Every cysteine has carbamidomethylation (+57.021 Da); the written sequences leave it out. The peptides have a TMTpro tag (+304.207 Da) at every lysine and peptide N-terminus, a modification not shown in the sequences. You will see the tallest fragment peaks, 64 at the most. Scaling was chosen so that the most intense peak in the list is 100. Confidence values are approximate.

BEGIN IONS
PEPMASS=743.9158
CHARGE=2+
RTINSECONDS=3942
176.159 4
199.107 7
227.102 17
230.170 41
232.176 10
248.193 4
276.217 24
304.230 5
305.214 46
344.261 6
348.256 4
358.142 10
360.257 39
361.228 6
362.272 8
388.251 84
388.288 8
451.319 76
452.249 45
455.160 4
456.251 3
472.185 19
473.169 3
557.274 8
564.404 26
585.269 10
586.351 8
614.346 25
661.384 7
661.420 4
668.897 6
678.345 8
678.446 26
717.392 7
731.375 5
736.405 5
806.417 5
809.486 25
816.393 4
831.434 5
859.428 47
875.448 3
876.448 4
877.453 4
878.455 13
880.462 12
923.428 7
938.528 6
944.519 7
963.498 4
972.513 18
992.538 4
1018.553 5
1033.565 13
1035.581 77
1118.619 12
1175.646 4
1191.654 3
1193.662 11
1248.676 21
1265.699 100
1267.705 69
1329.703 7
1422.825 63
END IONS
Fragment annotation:
305.214	intact tag
358.142	internal-PEM
451.319	y1
452.249	b1
472.185	internal-PEMN
564.404	y2
585.269	internal-PEMNI
614.346	b3-CH4SO
661.420	y3-NH3
678.345	b3
678.446	y3
809.486	y4
859.428	b5-CH4SO
923.428	b5
938.528	y5
972.513	b6-CH4SO
1018.553	y6-NH3
1035.581	y6
Putative IDs:
1. M(+15.99)PEMNIK, probability 99%
Modified residues: oxidation on M1
Molecular formula: C52[13C]14H113N11[15N]4O18S2
Bonds covered: 6 of 6
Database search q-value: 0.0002
Source protein: AHNAK nucleoprotein (Ahnak, E9Q616)
Species: Mus musculus
Neutral mass: 1485.817 Da
Residues whose order the peaks leave open: none

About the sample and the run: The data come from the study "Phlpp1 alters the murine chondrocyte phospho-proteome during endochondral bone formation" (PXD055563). The sample was obtained from Mus musculus. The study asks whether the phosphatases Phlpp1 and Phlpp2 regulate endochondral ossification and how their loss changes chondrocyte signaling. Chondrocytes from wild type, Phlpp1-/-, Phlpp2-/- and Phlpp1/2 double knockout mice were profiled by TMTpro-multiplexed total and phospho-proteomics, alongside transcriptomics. Experimental condition: material: chondrocytes; extract: total protein (unenriched); fraction: 05. The proteins were cleaved with trypsin. The measurements were made on Orbitrap Fusion Lumos.